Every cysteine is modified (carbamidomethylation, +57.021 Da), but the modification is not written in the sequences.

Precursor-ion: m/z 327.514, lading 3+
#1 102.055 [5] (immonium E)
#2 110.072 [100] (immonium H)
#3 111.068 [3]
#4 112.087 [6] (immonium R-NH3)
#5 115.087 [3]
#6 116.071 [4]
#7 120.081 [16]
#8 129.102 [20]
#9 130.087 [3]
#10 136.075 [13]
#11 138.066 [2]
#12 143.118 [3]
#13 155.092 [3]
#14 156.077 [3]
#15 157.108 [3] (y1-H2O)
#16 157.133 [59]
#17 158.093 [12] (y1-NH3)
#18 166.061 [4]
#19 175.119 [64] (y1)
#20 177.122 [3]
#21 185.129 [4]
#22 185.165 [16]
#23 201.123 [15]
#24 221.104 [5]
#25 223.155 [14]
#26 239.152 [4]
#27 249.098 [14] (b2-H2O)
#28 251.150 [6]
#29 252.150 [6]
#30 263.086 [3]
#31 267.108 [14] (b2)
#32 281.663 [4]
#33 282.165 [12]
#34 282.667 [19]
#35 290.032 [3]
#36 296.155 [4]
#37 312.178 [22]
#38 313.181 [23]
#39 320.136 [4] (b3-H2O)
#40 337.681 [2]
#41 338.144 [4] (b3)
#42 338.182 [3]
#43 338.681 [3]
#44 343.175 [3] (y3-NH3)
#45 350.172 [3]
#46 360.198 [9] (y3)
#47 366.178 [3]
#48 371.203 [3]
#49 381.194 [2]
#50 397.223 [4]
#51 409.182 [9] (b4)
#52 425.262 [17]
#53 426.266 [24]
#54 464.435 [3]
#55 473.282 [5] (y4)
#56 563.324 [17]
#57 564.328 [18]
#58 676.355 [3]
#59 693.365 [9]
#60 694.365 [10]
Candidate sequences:
1. HEAAVLNAR - 0.99
Mods: none | Elemental formula: C41H69N15O13 | Calculated mass: 979.5199 Da | Order not fixed by the main ion series: H1-E2, N7-A8

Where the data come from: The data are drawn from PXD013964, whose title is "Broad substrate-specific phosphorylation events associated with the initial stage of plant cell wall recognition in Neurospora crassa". Taxon: Neurospora crassa. The sample: strain: FGSC 2489; genotype: wild type; medium: Vogel's salts, pre-grown on 2% sucrose; treatment: glucomannodextrins; dose: 2 mM; time: 2 minute. The protein sample was treated with trypsin for digestion. Data were collected on Q Exactive.